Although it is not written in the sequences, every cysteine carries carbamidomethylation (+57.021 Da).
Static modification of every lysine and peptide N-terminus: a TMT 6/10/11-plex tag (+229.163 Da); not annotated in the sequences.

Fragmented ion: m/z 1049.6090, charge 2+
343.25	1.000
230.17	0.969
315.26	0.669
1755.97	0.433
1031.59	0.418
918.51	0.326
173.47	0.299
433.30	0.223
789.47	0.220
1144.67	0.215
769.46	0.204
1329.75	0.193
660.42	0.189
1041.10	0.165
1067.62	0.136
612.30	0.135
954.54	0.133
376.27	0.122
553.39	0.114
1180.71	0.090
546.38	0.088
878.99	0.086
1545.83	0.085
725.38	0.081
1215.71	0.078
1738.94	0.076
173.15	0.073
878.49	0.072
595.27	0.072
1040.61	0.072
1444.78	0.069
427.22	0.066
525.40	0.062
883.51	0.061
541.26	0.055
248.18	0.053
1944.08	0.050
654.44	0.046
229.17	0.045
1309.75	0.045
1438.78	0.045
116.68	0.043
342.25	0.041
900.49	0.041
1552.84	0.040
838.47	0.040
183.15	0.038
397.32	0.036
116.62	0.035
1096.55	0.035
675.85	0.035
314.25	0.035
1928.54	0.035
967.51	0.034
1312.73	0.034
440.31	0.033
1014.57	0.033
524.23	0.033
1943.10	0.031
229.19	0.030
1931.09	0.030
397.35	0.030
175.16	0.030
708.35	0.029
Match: IPLTDNAIIEENLGK 99%
PTMs: only the fixed ones; Explained intensity: 84%; Bond coverage: 14 of 14; Protein match: 60S ribosomal protein l7-like protein (CTHT_0071220, G0SFL0); Protein positions: 167-181; Residues the ladder does not order: none
Annotated peaks:
343.25	1.000 (b1)
230.17	0.969 (intact tag)
315.26	0.669 (a1)
1755.97	0.433 (y14)
1031.59	0.418 (y7)
918.51	0.326 (y6)
173.47	0.299 (?)
433.30	0.223 (y2)
789.47	0.220 (y5)
1144.67	0.215 (y8)
769.46	0.204 (b5)
1329.75	0.193 (y10)
660.42	0.189 (y4)
1041.10	0.165 (p-NH3^2)
1067.62	0.136 (b8)
612.30	0.135 (internal-PLTDNA)
954.54	0.133 (b7)
376.27	0.122 (y1)
553.39	0.114 (b3)
1180.71	0.090 (b9)
546.38	0.088 (y3)
878.99	0.086 (y14^2 13C)
1545.83	0.085 (y12)
725.38	0.081 (?)
1215.71	0.078 (y9)
1738.94	0.076 (y14-NH3)
173.15	0.073 (?)
878.49	0.072 (y14^2)
595.27	0.072 (?)
1040.61	0.072 (p-H2O^2)
1444.78	0.069 (y11)
427.22	0.066 (internal-PLTD)
525.40	0.062 (a3)
883.51	0.061 (b6)
541.26	0.055 (internal-PLTDN)
248.18	0.053 (?)
1944.08	0.050 (?)
654.44	0.046 (b4)
229.17	0.045 (?)
1309.75	0.045 (b10)
1438.78	0.045 (?)
116.68	0.043 (?)
342.25	0.041 (?)
900.49	0.041 (y6-H2O)
1552.84	0.040 (b12)
838.47	0.040 (?)
183.15	0.038 (?)
397.32	0.036 (?)
116.62	0.035 (?)
1096.55	0.035 (?)
675.85	0.035 (?)
314.25	0.035 (?)
1928.54	0.035 (?)
967.51	0.034 (?)
1312.73	0.034 (y10-NH3)
440.31	0.033 (b2)
1014.57	0.033 (y7-NH3)
524.23	0.033 (?)
1943.10	0.031 (?)
229.19	0.030 (?)
1931.09	0.030 (?)
397.35	0.030 (?)
175.16	0.030 (?)
708.35	0.029 (?)

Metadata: Sample: Thermochaetoides thermophila. Conditions of this sample: strain: CGMCC 3.17990; material: mycelium; medium: CCM medium; time: 3 days growth; temperature: 30, 50 and 55 °C mixed in one TMT set; fraction: 18. Protease used: trypsin. The mass spectrometer used was Q Exactive Plus, with HCD as the fragmentation method.